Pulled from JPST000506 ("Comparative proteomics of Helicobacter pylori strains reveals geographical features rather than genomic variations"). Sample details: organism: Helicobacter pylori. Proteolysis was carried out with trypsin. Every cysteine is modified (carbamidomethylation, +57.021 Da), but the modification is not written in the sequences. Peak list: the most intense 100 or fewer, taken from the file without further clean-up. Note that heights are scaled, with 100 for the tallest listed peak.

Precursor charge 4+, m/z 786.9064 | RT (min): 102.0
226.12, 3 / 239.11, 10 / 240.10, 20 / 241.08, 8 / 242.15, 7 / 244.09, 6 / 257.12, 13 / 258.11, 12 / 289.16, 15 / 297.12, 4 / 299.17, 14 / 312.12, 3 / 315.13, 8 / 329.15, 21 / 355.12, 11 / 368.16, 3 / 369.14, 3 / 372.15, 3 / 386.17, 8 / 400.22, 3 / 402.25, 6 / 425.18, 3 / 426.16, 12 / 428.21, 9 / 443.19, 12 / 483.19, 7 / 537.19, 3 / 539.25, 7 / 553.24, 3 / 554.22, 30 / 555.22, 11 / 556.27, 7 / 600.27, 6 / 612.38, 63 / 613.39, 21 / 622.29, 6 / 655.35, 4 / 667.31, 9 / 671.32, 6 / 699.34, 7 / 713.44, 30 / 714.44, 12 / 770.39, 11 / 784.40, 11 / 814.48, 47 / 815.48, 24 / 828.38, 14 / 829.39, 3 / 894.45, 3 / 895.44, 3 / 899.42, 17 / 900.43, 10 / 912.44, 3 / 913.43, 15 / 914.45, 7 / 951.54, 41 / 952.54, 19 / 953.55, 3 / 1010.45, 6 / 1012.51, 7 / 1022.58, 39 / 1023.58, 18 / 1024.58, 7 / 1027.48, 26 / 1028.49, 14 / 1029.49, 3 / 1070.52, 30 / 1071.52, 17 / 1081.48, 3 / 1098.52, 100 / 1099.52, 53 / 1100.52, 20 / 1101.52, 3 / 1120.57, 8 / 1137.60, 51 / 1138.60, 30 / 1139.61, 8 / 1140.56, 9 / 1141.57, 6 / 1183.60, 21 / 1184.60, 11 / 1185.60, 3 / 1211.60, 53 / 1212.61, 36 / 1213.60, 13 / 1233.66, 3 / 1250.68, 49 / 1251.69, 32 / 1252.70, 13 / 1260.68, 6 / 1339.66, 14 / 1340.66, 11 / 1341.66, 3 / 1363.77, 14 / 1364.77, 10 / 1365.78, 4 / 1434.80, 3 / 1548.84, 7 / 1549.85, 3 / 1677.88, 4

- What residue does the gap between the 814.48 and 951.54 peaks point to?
  The spacing comes out at 137.06. That corresponds to histidine (H), residue mass 137.06.

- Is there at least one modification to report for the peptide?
  The answer is no.

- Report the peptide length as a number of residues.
  It has 28 residues.

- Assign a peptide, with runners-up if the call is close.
  AQEVAREENAIQQENAIIDAHTTPLINR [confident]

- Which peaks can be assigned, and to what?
  * 239.11 = int HT
* 240.10 = int QE-H2O
* 242.15 = int IQ
* 244.09 = int EN
* 257.12 = int QQ
* 258.11 = int QE
* 289.16 = y2
* 297.12 = int ENA-H2O
* 299.17 = int NAI
* 312.12 = b3-NH3
* 315.13 = int ENA
* 329.15 = b3
* 368.16 = int QQE-H2O
* 372.15 = int QEN
* 386.17 = int QQE
* 400.22 = a4
* 402.25 = y3
* 425.18 = int DAHT
* 428.21 = b4
* 443.19 = int QENA
* 612.38 = y5
* 613.39 = y5 iso1
* 655.35 = b6
* 713.44 = y6
* 714.44 = y6 iso1
* 784.40 = b7
* 814.48 = y7
* 815.48 = y7 iso1
* 913.43 = b8
* 951.54 = y8
* 952.54 = y8 iso1
* 953.55 = y8 iso2
* 1010.45 = b9-NH3
* 1022.58 = y9
* 1023.58 = y9 iso1
* 1024.58 = y9 iso2
* 1027.48 = b9
* 1028.49 = b9 iso1
* 1029.49 = b9 iso2
* 1070.52 = a10
* 1071.52 = a10 iso1
* 1081.48 = b10-NH3
* 1098.52 = b10
* 1099.52 = b10 iso1
* 1100.52 = b10 iso2
* 1101.52 = b10 iso3
* 1120.57 = y10-NH3
* 1137.60 = y10
* 1138.60 = y10 iso1
* 1139.61 = y10 iso2
* 1183.60 = a11
* 1184.60 = a11 iso1
* 1185.60 = a11 iso2
* 1211.60 = b11
* 1212.61 = b11 iso1
* 1233.66 = y11-NH3
* 1250.68 = y11
* 1251.69 = y11 iso1
* 1252.70 = y11 iso2
* 1339.66 = b12
* 1340.66 = b12 iso1
* 1341.66 = b12 iso2
* 1363.77 = y12
* 1364.77 = y12 iso1
* 1365.78 = y12 iso2
* 1434.80 = y13
* 1548.84 = y14
* 1549.85 = y14 iso1
* 1677.88 = y15

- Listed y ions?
  y2, y3, y5, y6, y7, y8, y9, y10, y11, y12, y13, y14 and y15.